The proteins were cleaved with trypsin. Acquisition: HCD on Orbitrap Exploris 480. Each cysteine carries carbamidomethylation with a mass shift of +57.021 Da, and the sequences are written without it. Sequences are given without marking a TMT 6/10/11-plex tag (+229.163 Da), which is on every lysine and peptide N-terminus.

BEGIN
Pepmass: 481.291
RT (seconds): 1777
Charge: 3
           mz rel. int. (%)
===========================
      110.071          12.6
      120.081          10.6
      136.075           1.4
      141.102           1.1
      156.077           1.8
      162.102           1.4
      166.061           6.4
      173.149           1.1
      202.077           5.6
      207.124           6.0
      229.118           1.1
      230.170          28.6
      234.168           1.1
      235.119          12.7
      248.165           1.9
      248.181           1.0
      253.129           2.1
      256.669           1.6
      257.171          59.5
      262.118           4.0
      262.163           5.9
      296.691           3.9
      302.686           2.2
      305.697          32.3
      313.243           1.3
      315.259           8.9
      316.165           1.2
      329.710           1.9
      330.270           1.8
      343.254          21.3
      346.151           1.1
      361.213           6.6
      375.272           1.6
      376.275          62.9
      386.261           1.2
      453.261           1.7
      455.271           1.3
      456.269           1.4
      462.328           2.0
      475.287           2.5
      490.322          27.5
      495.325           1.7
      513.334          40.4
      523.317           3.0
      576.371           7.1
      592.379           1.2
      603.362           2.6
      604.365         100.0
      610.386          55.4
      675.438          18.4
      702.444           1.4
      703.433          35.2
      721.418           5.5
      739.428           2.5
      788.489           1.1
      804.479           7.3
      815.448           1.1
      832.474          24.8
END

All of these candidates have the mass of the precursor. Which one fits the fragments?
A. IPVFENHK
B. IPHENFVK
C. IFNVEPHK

Chosen: C (IFNVEPHK). The b and y ions that match come to 4 for A, 2 for B and 11 for C.

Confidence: firm, 99%
Fragment assignments:
- y1, 376.275
- y2, 513.334
- y2 2+, 257.171
- y3, 610.386
- y3 2+, 305.697
- y4, 739.428
- b1, 343.254
- b2, 490.322
- b3, 604.365
- b4, 703.433
- b5, 832.474
- y2-H2O, 495.325
- y3-H2O, 592.379
- y4-H2O, 721.418
- y4-H2O 2+, 361.213
- b5-NH3, 815.448
- a1, 315.259
- a2, 462.328
- a3, 576.371
- a4, 675.438
- a5, 804.479
- prec-H2O 3+, 475.287
- int. PH-CO, 207.124
- int. VE, 229.118
- int. PH, 235.119
- int. FN, 262.118
- imm H, 110.071
- imm F, 120.081
- cleaved tag, 230.170